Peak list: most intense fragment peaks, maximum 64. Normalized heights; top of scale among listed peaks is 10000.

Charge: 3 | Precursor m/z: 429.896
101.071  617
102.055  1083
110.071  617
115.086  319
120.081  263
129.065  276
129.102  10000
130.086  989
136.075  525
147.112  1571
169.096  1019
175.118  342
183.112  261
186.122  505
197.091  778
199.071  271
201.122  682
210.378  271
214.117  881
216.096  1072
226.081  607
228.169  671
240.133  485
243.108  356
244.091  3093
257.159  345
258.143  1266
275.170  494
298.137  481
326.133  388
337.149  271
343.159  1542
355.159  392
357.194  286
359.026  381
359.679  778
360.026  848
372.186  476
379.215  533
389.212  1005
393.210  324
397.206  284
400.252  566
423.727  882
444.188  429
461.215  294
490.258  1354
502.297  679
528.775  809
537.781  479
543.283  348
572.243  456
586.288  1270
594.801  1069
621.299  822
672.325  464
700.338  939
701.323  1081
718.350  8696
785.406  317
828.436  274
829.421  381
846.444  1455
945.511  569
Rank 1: VNEVKPMTNQK - firm
Modified residues: none; Calculated monoisotopic mass: 1286.6653 Da; Intensity explained: 81%; Bond coverage: 10 of 10; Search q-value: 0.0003; Protein: Bleomycin hydrolase (LOC116295917, A0A6P8I4L2); Position in protein: 63-73; Neutral mass: 1286.666 Da
Fragment assignments: 101.07: Imm-Q | 102.06: Imm-E | 129.10: y1-18 | 130.09: y1-17 | 147.11: y1 | 186.12: a2 | 197.09: b2-17 | 214.12: b2 | 216.10: TN internal | 226.08: NE-18 internal | 228.17: VK internal | 243.11: NQ internal | 244.09: NE internal | 257.16: y2-18 | 258.14: y2-17 | 275.17: y2 | 326.13: b3-17 | 343.16: b3 | 357.19: KPM internal | 359.68: y6^2 | 372.19: y3-17 | 389.21: y3 | 423.73: y7^2 | 444.19: PMTN internal | 490.26: y4 | 528.78: y9-18^2 | 537.78: y9^2 | 572.24: PMTNQ internal | 586.29: y10-17^2 | 594.80: y10^2 | 621.30: y5 | 700.34: y6-18 | 701.32: y6-17 | 718.35: y6 | 828.44: y7-18 | 829.42: y7-17 | 846.44: y7 | 945.51: y8

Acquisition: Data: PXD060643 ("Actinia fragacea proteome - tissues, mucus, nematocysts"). Sample origin: Actinia fragacea. SDT lysis with sonication (tissues homogenised), FASP with trypsin digestion, C18 desalting; nano-LC-MS/MS on PepMap C18 column, Q Exactive HF, positive mode, data-dependent top-15 acquisition. Conditions of this sample: extract: SDT buffer protein extract, trypsin digest. Proteolysis was carried out with trypsin. MS instrument: Q Exactive HF.